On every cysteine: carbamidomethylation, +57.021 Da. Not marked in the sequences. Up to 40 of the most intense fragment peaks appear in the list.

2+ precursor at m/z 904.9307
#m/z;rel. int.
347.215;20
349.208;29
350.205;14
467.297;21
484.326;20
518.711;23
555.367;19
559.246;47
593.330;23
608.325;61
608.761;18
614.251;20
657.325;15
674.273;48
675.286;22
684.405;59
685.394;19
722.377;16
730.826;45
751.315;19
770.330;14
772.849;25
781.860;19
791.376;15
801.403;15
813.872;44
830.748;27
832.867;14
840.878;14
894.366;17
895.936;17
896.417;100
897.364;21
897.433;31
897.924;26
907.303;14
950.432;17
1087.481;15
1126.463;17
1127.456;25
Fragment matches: 349.208 y3 +TTK; 593.330 y5 +MI; 722.377 y6 +E; 559.246 b5; 674.273 b6 +D; 950.432 b8 +LY; 1087.481 b9 +H; 608.761 b10++ +E; 730.826 b12++ +MI; 770.330 b7-NH3; 772.849 b13-NH3++; 895.936 parent-H2O++; 896.417 parent-NH3++
Best candidate: TREGN(deam)DLYHEMITTK (confidence 75%)

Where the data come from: Sample origin: Adineta vaga. Sample details: material: whole animal soluble protein extract. Proteolytic enzyme: trypsin. Instrument | timsTOF Pro.